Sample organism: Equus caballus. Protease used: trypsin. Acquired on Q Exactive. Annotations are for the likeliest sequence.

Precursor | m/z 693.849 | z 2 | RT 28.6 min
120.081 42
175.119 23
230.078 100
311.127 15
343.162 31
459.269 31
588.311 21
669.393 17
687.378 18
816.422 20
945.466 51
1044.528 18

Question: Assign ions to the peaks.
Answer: 175.119 (y1), 459.269 (y5), 588.311 (y6), 687.378 (y7), 816.422 (y8), 945.466 (y9), 1044.528 (y10), 230.078 (b2), 343.162 (b3)

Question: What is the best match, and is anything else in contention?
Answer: {"DNLVEEVEGVAGR": "99%"}

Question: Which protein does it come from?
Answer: Nestin (NES, F6YXF3), residues 139 to 151.